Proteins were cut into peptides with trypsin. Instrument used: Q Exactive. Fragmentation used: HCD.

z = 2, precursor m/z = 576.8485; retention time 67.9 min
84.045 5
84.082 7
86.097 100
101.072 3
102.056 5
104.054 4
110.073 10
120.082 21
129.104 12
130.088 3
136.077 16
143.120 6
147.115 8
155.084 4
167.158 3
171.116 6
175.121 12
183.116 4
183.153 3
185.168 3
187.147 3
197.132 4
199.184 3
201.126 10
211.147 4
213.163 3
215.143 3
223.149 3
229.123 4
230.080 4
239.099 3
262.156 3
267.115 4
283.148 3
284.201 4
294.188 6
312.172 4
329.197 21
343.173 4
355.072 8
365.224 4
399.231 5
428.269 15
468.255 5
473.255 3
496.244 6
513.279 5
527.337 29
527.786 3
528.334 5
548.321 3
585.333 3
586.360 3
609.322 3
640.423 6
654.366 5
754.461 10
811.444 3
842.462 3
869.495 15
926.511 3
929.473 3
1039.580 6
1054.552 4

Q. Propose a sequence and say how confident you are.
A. {"IGIDNLVVPGR": 0.99}

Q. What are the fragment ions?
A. 86.097 immonium L/I; 143.120 a2; 155.084 int. PG; 171.116 b2; 175.121 y1; 185.168 int. LV-CO; 197.132 int. VP; 201.126 int. ID-CO; 213.163 int. LV; 229.123 int. ID; 230.080 int. DN; 284.201 b3; 312.172 y3-NH3; 329.197 y3; 399.231 b4; 428.269 y4; 496.244 b5-NH3; 513.279 b5; 527.337 y5; 609.322 b6-NH3; 640.423 y6; 754.461 y7; 869.495 y8; 1039.580 y10

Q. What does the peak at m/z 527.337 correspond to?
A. Ion y5 is the peak at m/z 527.337: the last 5 residues (VVPGR), charge 1+.